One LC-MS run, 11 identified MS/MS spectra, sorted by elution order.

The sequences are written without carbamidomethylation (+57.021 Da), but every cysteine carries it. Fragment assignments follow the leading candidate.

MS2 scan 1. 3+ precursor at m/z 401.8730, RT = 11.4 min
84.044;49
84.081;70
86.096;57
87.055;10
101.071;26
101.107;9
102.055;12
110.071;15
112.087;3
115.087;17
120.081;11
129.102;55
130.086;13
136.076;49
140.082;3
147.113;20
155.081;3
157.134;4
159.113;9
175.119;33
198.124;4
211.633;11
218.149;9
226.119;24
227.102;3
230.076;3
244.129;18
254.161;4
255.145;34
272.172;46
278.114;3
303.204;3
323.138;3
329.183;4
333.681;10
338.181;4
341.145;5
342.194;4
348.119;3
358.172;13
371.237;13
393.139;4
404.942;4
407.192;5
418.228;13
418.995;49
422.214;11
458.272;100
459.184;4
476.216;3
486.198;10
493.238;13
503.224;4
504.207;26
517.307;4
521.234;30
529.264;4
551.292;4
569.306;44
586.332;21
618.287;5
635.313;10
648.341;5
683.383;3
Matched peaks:
175.119	y1
272.172	y2
371.237	y3
458.272	y4
586.332	y5
683.383	y6
342.194	y6(2+)
244.129	b2
358.172	b3
521.234	b4
618.287	b5
254.161	y2-H2O
255.145	y2-NH3
569.306	y5-NH3
333.681	y6-NH3(2+)
226.119	b2-H2O
227.102	b2-NH3
341.145	b3-NH3
503.224	b4-H2O
504.207	b4-NH3
101.107	a1
493.238	a4
230.076	int(DN)
278.114	int(NY)
393.139	int(DNY)
476.216	int(YPQS)
84.044	imm(Q-NH3)
84.081	imm(K-NH3)
87.055	imm(N)
101.071	imm(Q)
112.087	imm(R-NH3)
136.076	imm(Y)
Suggested sequence: KDNYPQSVPR - high, 90%
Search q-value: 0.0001

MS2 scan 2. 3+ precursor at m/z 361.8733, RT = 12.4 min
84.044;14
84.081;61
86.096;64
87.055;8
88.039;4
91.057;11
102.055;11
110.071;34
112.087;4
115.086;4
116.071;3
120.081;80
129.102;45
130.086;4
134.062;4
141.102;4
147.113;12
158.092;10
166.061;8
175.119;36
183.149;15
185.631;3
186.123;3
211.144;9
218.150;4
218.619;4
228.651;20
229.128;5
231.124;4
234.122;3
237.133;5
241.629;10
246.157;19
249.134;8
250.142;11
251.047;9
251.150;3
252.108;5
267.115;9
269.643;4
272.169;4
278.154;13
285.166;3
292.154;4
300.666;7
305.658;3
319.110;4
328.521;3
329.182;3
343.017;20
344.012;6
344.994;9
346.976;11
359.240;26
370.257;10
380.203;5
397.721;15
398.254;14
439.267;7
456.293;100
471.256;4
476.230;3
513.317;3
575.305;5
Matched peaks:
175.119	y1
246.157	y2
359.240	y3
456.293	y4
228.651	y4(2+)
380.203	b3
158.092	y1-NH3
229.128	y2-NH3
439.267	y4-NH3
249.134	b2-NH3
305.658	b5-H2O(2+)
183.149	int(PL-CO)
211.144	int(PL)
252.108	int(HN)
84.081	imm(K-NH3)
86.096	imm(L/I)
87.055	imm(N)
110.071	imm(H)
112.087	imm(R-NH3)
120.081	imm(F)
Suggested sequence: KHNFTPLAR - very high, 99%
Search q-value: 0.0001

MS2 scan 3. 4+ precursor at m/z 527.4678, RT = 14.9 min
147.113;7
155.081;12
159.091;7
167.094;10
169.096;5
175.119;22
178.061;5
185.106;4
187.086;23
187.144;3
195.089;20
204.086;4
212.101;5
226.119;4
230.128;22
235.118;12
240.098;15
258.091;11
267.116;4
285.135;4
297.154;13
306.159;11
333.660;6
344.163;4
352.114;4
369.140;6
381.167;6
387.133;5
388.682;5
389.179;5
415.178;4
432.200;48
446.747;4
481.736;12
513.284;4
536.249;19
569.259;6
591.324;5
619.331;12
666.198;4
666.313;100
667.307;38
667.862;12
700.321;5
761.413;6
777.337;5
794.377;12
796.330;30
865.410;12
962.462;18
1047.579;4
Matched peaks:
175.119	y1
432.200	y3
569.259	y4
285.135	y4(2+)
666.313	y5
333.660	y5(2+)
794.377	y6
865.410	y7
962.462	y8
481.736	y8(2+)
415.178	y3-NH3
777.337	y6-NH3
389.179	y6-NH3(2+)
230.128	a2
167.094	int(GH-CO)
169.096	int(PA)
195.089	int(GH)
226.119	int(QP)
235.118	int(HP)
258.091	int(PC)
297.154	int(PAQ)
381.167	int(WGH)
387.133	int(PCE)
159.091	imm(W)
Suggested sequence: AWGHPCEM[Oxidation]CPAQPHPCR - high, 90%
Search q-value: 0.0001

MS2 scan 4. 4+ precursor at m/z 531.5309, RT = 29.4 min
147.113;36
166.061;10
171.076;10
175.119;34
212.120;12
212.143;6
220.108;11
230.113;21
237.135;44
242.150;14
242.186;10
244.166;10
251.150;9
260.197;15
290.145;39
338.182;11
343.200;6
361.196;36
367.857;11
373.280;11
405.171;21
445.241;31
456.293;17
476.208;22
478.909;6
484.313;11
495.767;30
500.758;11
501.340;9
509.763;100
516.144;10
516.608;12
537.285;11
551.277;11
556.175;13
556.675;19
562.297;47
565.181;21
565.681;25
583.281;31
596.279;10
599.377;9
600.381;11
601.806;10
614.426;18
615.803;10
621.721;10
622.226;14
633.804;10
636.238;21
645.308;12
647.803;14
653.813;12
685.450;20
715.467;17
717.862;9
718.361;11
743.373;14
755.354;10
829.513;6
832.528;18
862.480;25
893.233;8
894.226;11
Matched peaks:
147.113	y1
260.197	y2
373.280	y3
501.340	y4
614.426	y5
715.467	y6
829.513	y7
445.241	b10(2+)
509.763	b11(2+)
583.281	b12(2+)
647.803	b13(2+)
755.354	b15(2+)
242.186	y2-H2O
484.313	y4-NH3
237.135	b2-NH3
500.758	b11-H2O(2+)
343.200	int(TLQ)
Suggested sequence: RPPGRPGGGGEM[Oxidation]ENTLQLIK - very high, 99%
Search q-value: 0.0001

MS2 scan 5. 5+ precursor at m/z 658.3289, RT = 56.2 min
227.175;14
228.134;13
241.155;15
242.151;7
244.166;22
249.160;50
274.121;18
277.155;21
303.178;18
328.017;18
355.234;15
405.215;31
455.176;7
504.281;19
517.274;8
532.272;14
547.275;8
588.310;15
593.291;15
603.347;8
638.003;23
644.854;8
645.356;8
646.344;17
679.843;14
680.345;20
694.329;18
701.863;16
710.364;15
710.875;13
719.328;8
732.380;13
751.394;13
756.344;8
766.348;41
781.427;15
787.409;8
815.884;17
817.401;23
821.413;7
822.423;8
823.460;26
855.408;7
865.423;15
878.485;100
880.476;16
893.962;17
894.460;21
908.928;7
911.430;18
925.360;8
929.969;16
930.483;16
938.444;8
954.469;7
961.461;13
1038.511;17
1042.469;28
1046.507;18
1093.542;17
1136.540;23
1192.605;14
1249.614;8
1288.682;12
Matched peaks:
781.427	y7
878.485	y8
1038.511	y9
593.291	y10(2+)
694.329	y12(2+)
766.348	y14(2+)
815.884	y15(2+)
865.423	y16(2+)
908.928	y17(2+)
1136.540	y21(2+)
277.155	b2
405.215	b3
504.281	b4
603.347	b5
679.843	b11(2+)
249.160	a2
680.345	b11(2+) M+1
Suggested sequence: YIQVVYLHNNNISVVGSSDFCPPGHNTKK - very high, 99%
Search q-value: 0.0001

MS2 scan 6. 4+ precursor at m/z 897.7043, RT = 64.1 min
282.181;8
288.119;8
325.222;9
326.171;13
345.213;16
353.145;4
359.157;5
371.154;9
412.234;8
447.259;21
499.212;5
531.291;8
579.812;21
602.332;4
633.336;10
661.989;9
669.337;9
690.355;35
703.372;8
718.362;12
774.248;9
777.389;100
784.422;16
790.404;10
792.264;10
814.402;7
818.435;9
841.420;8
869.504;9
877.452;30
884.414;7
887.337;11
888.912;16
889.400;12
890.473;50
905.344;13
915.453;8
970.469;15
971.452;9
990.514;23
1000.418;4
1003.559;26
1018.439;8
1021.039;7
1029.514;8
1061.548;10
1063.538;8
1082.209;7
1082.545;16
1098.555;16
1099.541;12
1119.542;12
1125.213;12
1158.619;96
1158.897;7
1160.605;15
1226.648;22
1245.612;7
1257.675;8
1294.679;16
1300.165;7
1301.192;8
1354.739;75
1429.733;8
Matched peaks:
345.213	y3
531.291	y4
602.332	y5
703.372	y6
790.404	y7
877.452	y8
990.514	y9
1061.548	y10
1158.619	y11
579.812	y11(2+)
1257.675	y12
1354.739	y13
1021.039	y19(2+)
1226.648	y22(2+)
1300.165	y23(2+)
1029.514	y27(3+)
1082.209	y29(3+)
1125.213	y30(3+)
1158.897	y31(3+)
326.171	b3-H2O
282.181	int(PAL)
288.119	int(TEG)
325.222	int(KPV)
359.157	int(TQE)
412.234	int(PWK)
669.337	int(PWKEQ)
1082.545	y29(3+) M+1
Suggested sequence: ITEGTTQEEFPWKEQTAEKPVPALSSTAWTPK - very high, 99%
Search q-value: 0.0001

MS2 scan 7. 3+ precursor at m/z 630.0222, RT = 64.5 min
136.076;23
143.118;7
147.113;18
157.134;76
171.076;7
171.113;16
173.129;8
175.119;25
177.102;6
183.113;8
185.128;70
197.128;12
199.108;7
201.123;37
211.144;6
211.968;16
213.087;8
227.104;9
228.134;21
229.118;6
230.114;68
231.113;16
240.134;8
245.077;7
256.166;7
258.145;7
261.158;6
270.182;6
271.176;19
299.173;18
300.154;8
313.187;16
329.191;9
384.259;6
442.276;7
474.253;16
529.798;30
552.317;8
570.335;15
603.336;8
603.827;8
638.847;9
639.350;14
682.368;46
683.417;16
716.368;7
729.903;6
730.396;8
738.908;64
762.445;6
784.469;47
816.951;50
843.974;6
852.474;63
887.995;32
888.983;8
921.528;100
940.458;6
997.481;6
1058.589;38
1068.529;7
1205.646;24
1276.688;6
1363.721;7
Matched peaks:
175.119	y1
329.191	y3
442.276	y4
570.335	y5
784.469	y7
921.528	y8
1058.589	y9
529.798	y9(2+)
1276.688	y11
638.847	y11(2+)
1363.721	y12
682.368	y12(2+)
738.908	y13(2+)
816.951	y15(2+)
852.474	y16(2+)
887.995	y17(2+)
185.128	b2
256.166	b3
313.187	b4
683.417	b8
1205.646	b12
603.336	b12(2+)
729.903	y13-H2O(2+)
730.396	y13-NH3(2+)
157.134	a2
143.118	int(LG-CO)
171.113	int(LG)
173.129	int(LS-CO)
183.113	int(LS-H2O)
201.123	int(LS)
228.134	int(AGV)
270.182	int(GVL)
299.173	int(QLG)
Suggested sequence: LAAGVLSAFHHTLQLGPR - very high, 99%
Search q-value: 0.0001

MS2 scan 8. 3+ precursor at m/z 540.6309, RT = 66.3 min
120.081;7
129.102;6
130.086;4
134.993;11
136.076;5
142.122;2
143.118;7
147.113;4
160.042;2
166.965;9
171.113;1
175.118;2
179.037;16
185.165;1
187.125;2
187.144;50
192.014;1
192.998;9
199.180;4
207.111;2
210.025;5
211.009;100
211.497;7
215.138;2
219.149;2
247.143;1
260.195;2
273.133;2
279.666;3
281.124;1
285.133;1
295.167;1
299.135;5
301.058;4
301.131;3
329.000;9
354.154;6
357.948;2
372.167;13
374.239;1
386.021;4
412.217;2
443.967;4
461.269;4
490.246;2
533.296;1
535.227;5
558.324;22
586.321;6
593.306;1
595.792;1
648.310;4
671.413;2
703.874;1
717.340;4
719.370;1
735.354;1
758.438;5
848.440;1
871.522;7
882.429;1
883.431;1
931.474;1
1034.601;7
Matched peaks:
147.113	y1
260.195	y2
374.239	y3
461.269	y4
558.324	y5
279.666	y5(2+)
671.413	y6
758.438	y7
871.522	y8
586.321	y10(2+)
215.138	b2
129.102	y1-H2O
130.086	y1-NH3
931.474	b8-H2O
187.144	a2
281.124	int(PSN-H2O)
299.135	int(PSN)
354.154	int(SFH-H2O)
372.167	int(SFH)
412.217	int(LPSN)
535.227	int(SFHY)
120.081	imm(F)
136.076	imm(Y)
Suggested sequence: TISFHYLSLPSNLK - very high, 99%
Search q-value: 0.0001

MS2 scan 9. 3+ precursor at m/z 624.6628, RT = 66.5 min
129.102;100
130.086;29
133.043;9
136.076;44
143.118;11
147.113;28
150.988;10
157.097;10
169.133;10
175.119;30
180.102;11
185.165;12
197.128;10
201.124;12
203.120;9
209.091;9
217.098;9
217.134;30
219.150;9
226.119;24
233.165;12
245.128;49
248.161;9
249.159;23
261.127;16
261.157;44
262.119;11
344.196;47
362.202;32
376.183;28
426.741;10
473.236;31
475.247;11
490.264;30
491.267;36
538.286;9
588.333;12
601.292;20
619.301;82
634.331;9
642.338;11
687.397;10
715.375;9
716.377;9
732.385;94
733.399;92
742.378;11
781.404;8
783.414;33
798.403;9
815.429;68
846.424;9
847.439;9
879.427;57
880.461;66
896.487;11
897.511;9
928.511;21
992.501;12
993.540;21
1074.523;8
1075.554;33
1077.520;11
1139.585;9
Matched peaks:
147.113	y1
248.161	y2
362.202	y3
490.264	y4
619.301	y5
732.385	y6
879.427	y7
992.501	y8
1139.585	y9
262.119	b2
634.331	b5
733.399	b6
880.461	b7
993.540	b8
129.102	y1-H2O
130.086	y1-NH3
344.196	y3-H2O
473.236	y4-NH3
601.292	y5-H2O
715.375	y6-NH3
928.511	y8-CH4SO
716.377	b6-NH3
217.134	int(PF-CO)
233.165	int(FL-CO)
245.128	int(PF)
261.127	int(LM[Oxidation])
261.157	int(FL)
491.267	int(PFVF)
Suggested sequence: FNKPFVFLM[Oxidation]IEQNTK - very high, 99%
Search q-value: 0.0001

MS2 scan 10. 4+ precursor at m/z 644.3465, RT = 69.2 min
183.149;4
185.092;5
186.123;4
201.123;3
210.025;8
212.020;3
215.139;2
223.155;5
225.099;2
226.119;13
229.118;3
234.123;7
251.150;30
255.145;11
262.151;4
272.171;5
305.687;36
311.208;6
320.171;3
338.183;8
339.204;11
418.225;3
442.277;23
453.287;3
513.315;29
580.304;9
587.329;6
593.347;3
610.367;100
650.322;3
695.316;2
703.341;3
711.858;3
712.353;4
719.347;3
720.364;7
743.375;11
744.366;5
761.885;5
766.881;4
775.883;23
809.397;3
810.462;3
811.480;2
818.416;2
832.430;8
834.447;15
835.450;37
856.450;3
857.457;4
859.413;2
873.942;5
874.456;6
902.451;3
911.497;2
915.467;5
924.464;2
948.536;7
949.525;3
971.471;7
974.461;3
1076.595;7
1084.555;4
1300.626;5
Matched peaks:
272.171	y2
442.277	y4
513.315	y5
610.367	y6
305.687	y6(2+)
251.150	b2
338.183	b3
580.304	b5
743.375	b6
856.450	b7
971.471	b8
1084.555	b9
711.858	b12(2+)
775.883	b13(2+)
832.430	b14(2+)
255.145	y2-NH3
593.347	y6-NH3
320.171	b3-H2O
703.341	b12-NH3(2+)
766.881	b13-H2O(2+)
873.942	b15-H2O(2+)
924.464	b16-H2O(2+)
223.155	a2
201.123	int(SL)
215.139	int(LT)
225.099	int(HS)
226.119	int(PAG)
229.118	int(LD)
339.204	int(PAGL)
712.353	b12(2+) M+1
Suggested sequence: LHSLEYLDLSHNQLTTVPAGLPR - very high, 99%
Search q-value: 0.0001

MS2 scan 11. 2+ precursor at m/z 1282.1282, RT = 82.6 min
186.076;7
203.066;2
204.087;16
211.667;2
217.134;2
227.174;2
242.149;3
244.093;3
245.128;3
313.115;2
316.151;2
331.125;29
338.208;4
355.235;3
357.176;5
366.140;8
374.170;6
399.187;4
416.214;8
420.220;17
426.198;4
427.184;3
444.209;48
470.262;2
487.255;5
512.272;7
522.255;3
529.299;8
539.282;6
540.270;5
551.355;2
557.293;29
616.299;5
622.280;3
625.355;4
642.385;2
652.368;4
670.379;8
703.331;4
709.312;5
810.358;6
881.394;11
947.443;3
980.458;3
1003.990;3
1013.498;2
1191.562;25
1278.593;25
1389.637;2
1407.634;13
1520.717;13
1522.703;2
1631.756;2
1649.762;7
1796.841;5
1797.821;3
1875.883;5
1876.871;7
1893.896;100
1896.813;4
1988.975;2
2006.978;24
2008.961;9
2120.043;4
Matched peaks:
420.220	y4
622.280	y6
709.312	y7
810.358	y8
881.394	y9
980.458	y10
1191.562	y12
1278.593	y13
1407.634	y14
1520.717	y15
1649.762	y16
1796.841	y17
1893.896	y18
947.443	y18(2+)
2006.978	y19
1003.990	y19(2+)
2120.043	y20
203.066	b2
331.125	b3
444.209	b4
557.293	b5
670.379	b6
1631.756	y16-H2O
1875.883	y18-H2O
1876.871	y18-NH3
313.115	b3-H2O
426.198	b4-H2O
427.184	b4-NH3
539.282	b5-H2O
540.270	b5-NH3
652.368	b6-H2O
416.214	a4
529.299	a5
642.385	a6
217.134	int(PF-CO)
227.174	int(LI)
242.149	int(QL)
244.093	int(DQ)
245.128	int(PF)
355.235	int(QLI)
357.176	int(DQL)
374.170	int(PFE)
470.262	int(DQLI)
487.255	int(LPFE)
616.299	int(PFELE)
703.331	int(PFELES)
Suggested sequence: SDQLILPFELESPNVATSSDSGTR - very high, 99%
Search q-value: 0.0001

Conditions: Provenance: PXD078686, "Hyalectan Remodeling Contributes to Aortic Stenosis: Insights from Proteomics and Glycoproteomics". Species: Homo sapiens. Human aortic valve leaflets from heart transplant donors (controls) and from patients with calcific aortic valve disease, the latter split into noncalcified and calcified regions, were profiled by extracellular matrix proteomics to study hyalectan remodelling. This dataset holds the guanidine hydrochloride (core matrisome) extracts. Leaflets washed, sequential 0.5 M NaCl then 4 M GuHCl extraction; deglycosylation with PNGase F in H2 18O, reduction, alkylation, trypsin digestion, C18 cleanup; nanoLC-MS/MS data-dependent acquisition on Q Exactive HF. Conditions of this sample: material: aortic valve leaflet; extract: 4 M guanidine hydrochloride extract (core matrisome), deglycosylated. Protease for the digest: trypsin. The measurements used Q Exactive HF as the mass spectrometer and HCD for fragmentation.